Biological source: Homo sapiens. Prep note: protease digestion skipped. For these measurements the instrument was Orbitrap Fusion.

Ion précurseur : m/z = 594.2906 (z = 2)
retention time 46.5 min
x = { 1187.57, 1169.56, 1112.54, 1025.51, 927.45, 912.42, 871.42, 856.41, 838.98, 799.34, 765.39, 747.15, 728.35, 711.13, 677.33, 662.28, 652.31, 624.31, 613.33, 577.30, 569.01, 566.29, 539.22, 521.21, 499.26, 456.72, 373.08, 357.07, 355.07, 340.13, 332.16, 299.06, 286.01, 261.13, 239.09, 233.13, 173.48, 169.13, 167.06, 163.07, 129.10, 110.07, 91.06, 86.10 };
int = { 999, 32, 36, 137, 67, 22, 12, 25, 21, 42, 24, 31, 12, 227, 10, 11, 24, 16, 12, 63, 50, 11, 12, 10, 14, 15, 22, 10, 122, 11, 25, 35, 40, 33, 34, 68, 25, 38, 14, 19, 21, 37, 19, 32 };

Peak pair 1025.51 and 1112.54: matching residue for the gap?
Gap 87.03: serine (S), residue mass 87.03.

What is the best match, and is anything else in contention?
M(+15.99)LAQDSHLLSG - 99%

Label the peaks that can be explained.
ion	m/z
L/I immonium	86.10
H immonium	110.07
y2	163.07
a2	233.13
b2	261.13
b3	332.16
internal DSH	340.13
b8²⁺	456.72
y6	613.33
b6	662.28
y7	728.35
b7	799.34
y8	856.41
b8	912.42
y9	927.45
b9	1025.51
b10	1112.54
precursor	1187.57

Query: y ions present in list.
y2, y6, y7, y8 and y9.

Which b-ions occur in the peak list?
b2, b3, b6, b7, b8, b9 and b10.

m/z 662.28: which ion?
m/z: 662.28 | Ion: b6 | Description: the first 6 residues (MLAQDS), charge 1+

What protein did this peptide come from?
TOX high mobility group box family member 2 (TOX2, Q96NM4), residues 132 to 142.